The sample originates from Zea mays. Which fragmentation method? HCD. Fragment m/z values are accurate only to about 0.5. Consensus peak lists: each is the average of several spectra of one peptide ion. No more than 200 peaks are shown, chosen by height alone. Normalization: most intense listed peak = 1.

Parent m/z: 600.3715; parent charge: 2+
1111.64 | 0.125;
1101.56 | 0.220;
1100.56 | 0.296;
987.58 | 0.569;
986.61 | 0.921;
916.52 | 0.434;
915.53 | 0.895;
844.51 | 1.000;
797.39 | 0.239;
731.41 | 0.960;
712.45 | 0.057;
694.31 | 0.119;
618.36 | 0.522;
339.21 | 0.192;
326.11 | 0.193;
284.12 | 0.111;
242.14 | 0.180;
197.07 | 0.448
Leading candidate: VNAALIETLKK
Confidence: secure, 99%
Mods: none | Molecular formula: C54H98N14O16 | Theoretical neutral mass: 1198.7285 Da | Matched intensity: 88% | Order taken from the database: E7-K11
Fragment assignments: 197.07 b_2-17, 339.21 b_4-17, 618.36 y_5, 694.31 b_7-17, 731.41 y_6, 844.51 y_7, 915.53 y_8, 916.52 y_8 M+1, 986.61 y_9, 987.58 y_9 M+1, 1100.56 y_10, 1101.56 y_10 M+1